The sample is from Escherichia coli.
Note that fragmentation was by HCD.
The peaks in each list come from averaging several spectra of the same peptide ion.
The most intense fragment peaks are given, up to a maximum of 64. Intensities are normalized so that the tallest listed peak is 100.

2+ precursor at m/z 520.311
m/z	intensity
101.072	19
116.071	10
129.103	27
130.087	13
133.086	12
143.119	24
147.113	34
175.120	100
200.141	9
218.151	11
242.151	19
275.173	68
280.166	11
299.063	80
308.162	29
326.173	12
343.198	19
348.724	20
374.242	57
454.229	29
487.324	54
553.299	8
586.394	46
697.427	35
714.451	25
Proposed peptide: Q[Gln->pyro-Glu]TIQVIVGAK
How sure: firm, 99%
Formula: C47H82N12O14 | Monoisotopic mass: 1038.6073 Da | Intensity explained: 67% | Bonds covered: 7 of 9 | Protein: PTS system N-acetylglucosamine-specific EIICBA component (nagE, P09323) | Order not fixed by the main ion series: Q1-I3
Labelled peaks:
* 101.072 = Q immonium
* 129.103 = y1-H2O
* 130.087 = y1-NH3
* 147.113 = y1
* 200.141 = y2-H2O
* 218.151 = y2
* 242.151 = internal IQ
* 275.173 = y3
* 308.162 = b3-H2O
* 326.173 = b3
* 343.198 = internal TIQ
* 374.242 = y4
* 454.229 = b4
* 487.324 = y5
* 553.299 = b5
* 586.394 = y6
* 697.427 = y7-NH3
* 714.451 = y7